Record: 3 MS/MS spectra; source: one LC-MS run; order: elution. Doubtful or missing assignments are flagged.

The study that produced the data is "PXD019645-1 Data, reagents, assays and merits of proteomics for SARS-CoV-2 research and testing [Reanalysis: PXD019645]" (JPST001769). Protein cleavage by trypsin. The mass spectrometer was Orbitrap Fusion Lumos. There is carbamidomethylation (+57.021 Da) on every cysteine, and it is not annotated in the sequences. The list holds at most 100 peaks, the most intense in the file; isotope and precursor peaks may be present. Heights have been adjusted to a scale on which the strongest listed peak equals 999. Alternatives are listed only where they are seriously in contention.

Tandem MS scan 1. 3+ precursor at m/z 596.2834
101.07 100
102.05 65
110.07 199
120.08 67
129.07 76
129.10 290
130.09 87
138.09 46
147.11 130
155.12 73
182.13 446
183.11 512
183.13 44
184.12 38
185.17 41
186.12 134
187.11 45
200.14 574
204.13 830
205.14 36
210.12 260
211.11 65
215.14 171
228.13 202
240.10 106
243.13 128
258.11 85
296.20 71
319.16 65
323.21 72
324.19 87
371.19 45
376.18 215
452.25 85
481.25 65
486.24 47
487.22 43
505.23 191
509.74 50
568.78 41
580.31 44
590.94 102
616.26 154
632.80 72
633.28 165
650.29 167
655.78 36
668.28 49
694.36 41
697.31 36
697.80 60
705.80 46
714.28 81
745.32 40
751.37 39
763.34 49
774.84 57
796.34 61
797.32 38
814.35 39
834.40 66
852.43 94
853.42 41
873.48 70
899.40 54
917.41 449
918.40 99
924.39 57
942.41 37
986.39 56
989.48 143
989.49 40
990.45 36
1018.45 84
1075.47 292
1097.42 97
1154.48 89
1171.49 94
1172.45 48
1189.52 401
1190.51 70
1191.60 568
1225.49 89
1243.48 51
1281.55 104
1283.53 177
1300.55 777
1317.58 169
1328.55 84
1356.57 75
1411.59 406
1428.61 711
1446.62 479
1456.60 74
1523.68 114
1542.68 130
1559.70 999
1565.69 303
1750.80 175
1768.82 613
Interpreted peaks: y1 = 147.11 | y2 = 204.13 | y3 = 319.16 | y4 = 376.18 | y5 = 505.23 | y6 = 633.28 | y8 = 917.41 | y9 = 1018.45 | y9^2 = 509.74 | y10 = 1075.47 | y11 = 1189.52 | y12 = 1317.58 | y13 = 1446.62 | y14 = 1559.70 | b2 = 228.13 | y1-H2O = 129.10 | y1-NH3 = 130.09 | y2-H2O = 186.12 | y2-NH3 = 187.11 | y5-H2O = 487.22 | y6-NH3 = 616.26 | y8-H2O = 899.40 | y12-NH3 = 1300.55 | y12-H2O^2 = 650.29 | y13-H2O = 1428.61 | y14-NH3 = 1542.68 | b2-H2O = 210.12 | b2-NH3 = 211.11 | b3-H2O = 323.21 | b3-NH3 = 324.19 | b4-H2O = 452.25 | b5-H2O = 580.31 | b6-H2O = 694.36 | b7-H2O = 751.37 | b8-H2O = 852.43 | b9-H2O = 989.48 | b9-NH3 = 990.45 | b10-H2O^2 = 568.78 | b11-H2O^2 = 632.80 | b14-H2O = 1565.69 | a1 = 101.07 | a2 = 200.14 | internal IE-CO = 215.14 | internal EQ-H2O = 240.10 | internal IE = 243.13 | internal EQ = 258.11 | internal IEQ = 371.19 | E immonium = 102.05 | H immonium = 110.07 | F immonium = 120.08 | y2 iso1 = 205.14
Call: QVIEQNGTHFQEGDGK (99%)
Modified residues: none
Order not shown by the fragments: Q1-V2, H9-F10

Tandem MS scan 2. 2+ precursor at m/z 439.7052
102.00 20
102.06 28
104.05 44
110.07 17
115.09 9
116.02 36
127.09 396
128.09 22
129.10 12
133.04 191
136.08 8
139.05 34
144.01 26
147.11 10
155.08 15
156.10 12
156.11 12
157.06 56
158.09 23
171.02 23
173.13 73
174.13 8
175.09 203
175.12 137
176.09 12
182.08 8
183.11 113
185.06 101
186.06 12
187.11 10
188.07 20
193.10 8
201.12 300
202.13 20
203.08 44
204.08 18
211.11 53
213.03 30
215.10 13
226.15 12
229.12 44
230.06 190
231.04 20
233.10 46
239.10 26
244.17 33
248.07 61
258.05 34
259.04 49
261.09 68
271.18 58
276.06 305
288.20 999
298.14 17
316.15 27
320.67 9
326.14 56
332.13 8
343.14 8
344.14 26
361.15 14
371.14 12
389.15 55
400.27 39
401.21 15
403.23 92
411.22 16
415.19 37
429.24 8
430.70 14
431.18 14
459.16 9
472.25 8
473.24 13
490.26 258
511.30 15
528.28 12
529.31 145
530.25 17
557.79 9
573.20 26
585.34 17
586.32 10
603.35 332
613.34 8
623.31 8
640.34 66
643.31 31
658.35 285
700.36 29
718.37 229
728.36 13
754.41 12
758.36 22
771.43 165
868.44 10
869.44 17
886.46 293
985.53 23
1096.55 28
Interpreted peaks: y1 = 175.12 | y2 = 288.20 | y3 = 403.23 | y4 = 490.26 | y5 = 603.35 | y6 = 718.37 | b2 = 276.06 | b3 = 389.15 | y1-NH3 = 158.09 | y2-NH3 = 271.18 | y4-H2O = 472.25 | y4-NH3 = 473.24 | y5-H2O = 585.34 | y5-NH3 = 586.32 | y6-H2O = 700.36 | b2-H2O = 258.05 | b3-H2O = 371.14 | b5-H2O = 573.20 | a1 = 133.04 | a2 = 248.07 | a3 = 361.15 | parent-H2O^2 = 430.70 | internal LS-CO = 173.13 | internal LS-H2O = 183.11 | internal LS = 201.12 | internal DL = 229.12 | internal DLS-H2O = 298.14 | internal DLS = 316.15 | internal DLSD = 431.18 | internal LS-CO iso1 = 174.13 | internal LS iso1 = 202.13
Call: CDLSDIR (50%) or CDLSDLR (50%)

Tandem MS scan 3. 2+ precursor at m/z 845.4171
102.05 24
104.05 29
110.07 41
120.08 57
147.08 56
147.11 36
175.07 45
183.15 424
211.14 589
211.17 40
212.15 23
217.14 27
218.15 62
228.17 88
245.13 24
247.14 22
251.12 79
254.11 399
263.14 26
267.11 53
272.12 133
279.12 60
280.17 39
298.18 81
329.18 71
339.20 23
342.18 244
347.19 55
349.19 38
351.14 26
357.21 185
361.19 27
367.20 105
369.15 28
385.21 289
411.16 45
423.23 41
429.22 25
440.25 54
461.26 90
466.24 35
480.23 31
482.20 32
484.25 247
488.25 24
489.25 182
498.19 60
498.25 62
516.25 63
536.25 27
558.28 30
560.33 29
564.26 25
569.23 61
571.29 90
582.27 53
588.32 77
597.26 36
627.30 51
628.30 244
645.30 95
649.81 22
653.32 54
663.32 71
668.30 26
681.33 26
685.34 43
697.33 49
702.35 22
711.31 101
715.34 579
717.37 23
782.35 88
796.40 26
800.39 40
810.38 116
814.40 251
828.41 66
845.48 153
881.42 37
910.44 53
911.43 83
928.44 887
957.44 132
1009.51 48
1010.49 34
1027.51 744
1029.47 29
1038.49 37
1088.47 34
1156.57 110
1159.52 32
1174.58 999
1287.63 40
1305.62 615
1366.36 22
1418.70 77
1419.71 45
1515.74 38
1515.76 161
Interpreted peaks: y1 = 147.11 | y2 = 218.15 | y3 = 347.19 | y4 = 484.25 | y5 = 571.29 | y6 = 628.30 | y7 = 715.34 | y8 = 814.40 | y9 = 928.44 | y10 = 1027.51 | y11 = 1174.58 | y12 = 1305.62 | y12^2 = 653.32 | y13 = 1418.70 | y14 = 1515.76 | b2 = 175.07 | b3 = 272.12 | b4 = 385.21 | b5 = 516.25 | b6 = 663.32 | y3-H2O = 329.18 | y4-H2O = 466.24 | y7-H2O = 697.33 | y8-H2O = 796.40 | y9-H2O = 910.44 | y9-NH3 = 911.43 | y10-H2O = 1009.51 | y10-NH3 = 1010.49 | y11-H2O = 1156.57 | b3-H2O = 254.11 | b4-H2O = 367.20 | b6-H2O = 645.30 | a2 = 147.08 | a4 = 357.21 | a5 = 488.25 | internal PL-CO = 183.15 | internal PL = 211.14 | internal LM-CO = 217.14 | internal LM = 245.13 | internal FV = 247.14 | internal MF-CO = 251.12 | internal HE = 267.11 | internal MF = 279.12 | internal SPL-H2O = 280.17 | internal SPL = 298.18 | internal PLM = 342.18 | internal SGSH = 369.15 | internal GSHE = 411.16 | internal SPLM = 429.22 | internal PLMF = 489.25 | internal PLMFV = 588.32 | E immonium = 102.05 | M immonium = 104.05 | H immonium = 110.07 | F immonium = 120.08 | internal PL iso1 = 212.15
Call: SSPLMFVNVSGSHEAK (99%)
Modified residues: none
Order not shown by the fragments: none